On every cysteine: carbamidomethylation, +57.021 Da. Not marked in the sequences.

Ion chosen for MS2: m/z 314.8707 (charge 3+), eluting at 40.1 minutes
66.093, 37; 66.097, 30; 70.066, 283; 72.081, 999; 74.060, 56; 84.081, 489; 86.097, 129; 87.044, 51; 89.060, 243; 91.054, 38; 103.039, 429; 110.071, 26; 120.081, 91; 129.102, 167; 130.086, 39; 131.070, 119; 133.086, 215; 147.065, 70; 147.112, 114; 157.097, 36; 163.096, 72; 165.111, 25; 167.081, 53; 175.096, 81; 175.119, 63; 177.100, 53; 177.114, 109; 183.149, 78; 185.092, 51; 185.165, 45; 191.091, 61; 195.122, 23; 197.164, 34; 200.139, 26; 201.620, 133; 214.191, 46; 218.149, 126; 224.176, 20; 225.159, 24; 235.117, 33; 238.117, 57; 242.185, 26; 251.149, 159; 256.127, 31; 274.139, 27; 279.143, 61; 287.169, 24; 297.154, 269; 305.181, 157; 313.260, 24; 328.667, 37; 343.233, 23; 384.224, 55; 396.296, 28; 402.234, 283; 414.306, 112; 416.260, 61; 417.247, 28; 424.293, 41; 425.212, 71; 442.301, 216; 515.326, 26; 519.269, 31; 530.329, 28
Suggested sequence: KITVVPSAK
Confidence in the match: 99%
Alternative assignments: none found
PTMs: none; Molecular formula: C43H79N11O12; Monoisotopic mass: 941.5910 Da; Bond coverage: 7 of 8; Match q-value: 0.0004; Protein's organism: Mus musculus; Order not shown by the fragments: K1-I2
Annotated peaks:
- imm. P, 70.066
- imm. V, 72.081
- y1(2+), 74.060
- imm. K-NH3, 84.081
- imm. L/I, 86.097
- y1-H2O, 129.102
- y1-NH3, 130.086
- y1, 147.112
- internal-PS-CO, 157.097
- internal-PS-H2O, 167.081
- internal-PS, 185.092
- y2-H2O, 200.139
- y4(2+), 201.620
- a2, 214.191
- y2, 218.149
- b2-H2O, 224.176
- b2-NH3, 225.159
- internal-PSA-H2O, 238.117
- b2, 242.185
- internal-PSA, 256.127
- y3-H2O, 287.169
- y3, 305.181
- b3, 343.233
- y4-H2O, 384.224
- y4, 402.234
- a4, 414.306
- b4-H2O, 424.293
- b4, 442.301

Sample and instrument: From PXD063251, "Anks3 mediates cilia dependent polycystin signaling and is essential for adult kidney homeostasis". Species of origin: Mus musculus. Anti-Anks3 immunoprecipitation with Protein G magnetic beads; SDS-PAGE, 75 kDa band excised, in-gel reduction, alkylation and trypsin digestion; nanoACQUITY C18 nanoLC, Orbitrap HCD MS/MS, label-free quantitation, triplicate injections. The sample: strain: Pkd1 flox/flox; Pax8rtTA; TetOCre; material: primary kidney cell culture; extract: anti-Anks3 immunoprecipitate, 75 kDa gel band. Digestion protease: trypsin. Note that the instrument was Q Exactive Plus.